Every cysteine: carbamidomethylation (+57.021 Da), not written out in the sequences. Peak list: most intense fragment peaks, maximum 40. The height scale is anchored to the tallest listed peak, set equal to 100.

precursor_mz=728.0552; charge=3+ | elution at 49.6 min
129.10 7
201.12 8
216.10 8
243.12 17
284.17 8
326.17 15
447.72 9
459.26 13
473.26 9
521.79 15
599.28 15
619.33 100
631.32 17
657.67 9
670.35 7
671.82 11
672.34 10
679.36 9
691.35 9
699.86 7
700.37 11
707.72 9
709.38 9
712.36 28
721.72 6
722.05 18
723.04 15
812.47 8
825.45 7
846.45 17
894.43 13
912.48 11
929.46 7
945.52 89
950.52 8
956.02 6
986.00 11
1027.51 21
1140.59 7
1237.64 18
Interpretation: AAETRLFGVPLDSLLEADHK
Reliability: firm
Alternatives: none close
Modifications: none
Formula: C97H156N26O31
Precursor mass error: +0.4 ppm
Observed mass: 2181.144 Da
Fragment matches:
mz,ion
619.33,y_11++
945.52,b_9
712.36,y_6
1027.51,y_9
1237.64,y_11
722.05,prec-H2O+++
846.45,b_8
326.17,int PLD
599.28,y_5
521.79,b_10++
912.48,y_8
679.36,b_13++
473.26,b_9++
201.12,int SL
284.17,y_2
670.35,b_13-H2O++
129.10,y_1-H2O
825.45,y_7
1140.59,y_10
956.02,y_17++

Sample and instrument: Experimental condition: run type: standard. MS2 fragmentation method: HCD. The sample consists of synthetic peptides.